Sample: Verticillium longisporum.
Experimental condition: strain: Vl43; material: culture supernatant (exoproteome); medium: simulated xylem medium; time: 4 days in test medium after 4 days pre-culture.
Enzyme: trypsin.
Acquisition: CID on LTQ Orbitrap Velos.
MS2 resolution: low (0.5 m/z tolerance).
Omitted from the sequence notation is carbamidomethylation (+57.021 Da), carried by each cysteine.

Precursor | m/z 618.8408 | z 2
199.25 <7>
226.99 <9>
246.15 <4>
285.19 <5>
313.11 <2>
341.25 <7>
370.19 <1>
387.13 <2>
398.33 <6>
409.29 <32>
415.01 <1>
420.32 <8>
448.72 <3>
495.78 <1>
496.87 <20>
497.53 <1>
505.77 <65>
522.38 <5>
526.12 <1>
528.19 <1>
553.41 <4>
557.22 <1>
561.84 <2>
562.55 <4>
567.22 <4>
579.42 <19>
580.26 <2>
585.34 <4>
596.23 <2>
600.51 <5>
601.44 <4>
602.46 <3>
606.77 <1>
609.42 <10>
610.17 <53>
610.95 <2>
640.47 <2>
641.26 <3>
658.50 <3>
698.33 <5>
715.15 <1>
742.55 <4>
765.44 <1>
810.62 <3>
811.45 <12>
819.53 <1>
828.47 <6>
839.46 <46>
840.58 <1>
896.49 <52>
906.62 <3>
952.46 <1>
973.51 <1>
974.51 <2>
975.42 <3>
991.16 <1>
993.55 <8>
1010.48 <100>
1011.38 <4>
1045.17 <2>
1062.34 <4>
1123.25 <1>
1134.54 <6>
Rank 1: LINGPYGIYAR
Probability correct: 99%
PTMs: none
Elemental formula: C58H89N15O15
Calculated mass: 1235.6663 Da
Precursor mass error: +0.6 ppm
Cleavages seen: 8 of 10
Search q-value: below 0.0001
Fragment ions:
199.25 a2
246.15 y2
341.25 b3
398.33 b4
409.29 y3
420.32 y7^2
448.72 y8^2
505.77 y9^2
522.38 y4
579.42 y5
580.26 y5 iso1
610.17 precursor-H2O^2
640.47 b6-H2O
641.26 b6-NH3
658.50 b6
698.33 b7-NH3
742.55 y6
810.62 b8-H2O
811.45 b8-NH3
828.47 b8
839.46 y7
840.58 y7 iso1
896.49 y8
973.51 b9-H2O
974.51 b9-NH3
993.55 y9-NH3
1010.48 y9
1011.38 y9 iso1